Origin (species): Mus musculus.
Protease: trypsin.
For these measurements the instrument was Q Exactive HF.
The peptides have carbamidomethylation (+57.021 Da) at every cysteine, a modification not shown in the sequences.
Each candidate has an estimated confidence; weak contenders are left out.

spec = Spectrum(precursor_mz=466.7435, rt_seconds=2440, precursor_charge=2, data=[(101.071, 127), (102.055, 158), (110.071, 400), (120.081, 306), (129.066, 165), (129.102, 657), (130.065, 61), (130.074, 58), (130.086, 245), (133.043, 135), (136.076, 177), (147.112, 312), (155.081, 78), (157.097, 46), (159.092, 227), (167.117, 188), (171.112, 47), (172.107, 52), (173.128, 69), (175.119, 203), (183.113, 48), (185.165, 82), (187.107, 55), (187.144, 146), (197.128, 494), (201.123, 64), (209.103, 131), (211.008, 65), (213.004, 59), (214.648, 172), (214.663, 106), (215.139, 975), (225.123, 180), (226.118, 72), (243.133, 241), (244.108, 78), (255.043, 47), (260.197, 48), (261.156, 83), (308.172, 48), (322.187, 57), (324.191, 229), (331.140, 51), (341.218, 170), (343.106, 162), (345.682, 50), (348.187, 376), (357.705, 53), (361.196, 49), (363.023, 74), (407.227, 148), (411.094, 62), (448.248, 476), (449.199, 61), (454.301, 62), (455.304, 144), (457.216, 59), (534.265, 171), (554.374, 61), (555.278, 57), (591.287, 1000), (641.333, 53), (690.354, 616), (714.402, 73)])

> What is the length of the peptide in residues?
It contains 8 residues.

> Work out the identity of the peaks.
102.055 (a1) | 129.102 (y1-H2O) | 130.086 (y1-NH3) | 147.112 (y1) | 157.097 (VG internal) | 159.092 (immonium W) | 215.139 (a2) | 225.123 (b2-H2O) | 243.133 (b2) | 244.108 (GW internal) | 261.156 (y2) | 324.191 (b3-H2O) | 331.140 (GWS internal) | 345.682 (y6²⁺) | 348.187 (y3) | 534.265 (y4) | 591.287 (y5) | 690.354 (y6)

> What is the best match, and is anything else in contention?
{"EIVGWSNK": "99%"}

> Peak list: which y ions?
y1, y2, y3, y4, y5 and y6.

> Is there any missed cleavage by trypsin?
Count: 0.

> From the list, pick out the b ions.
b2.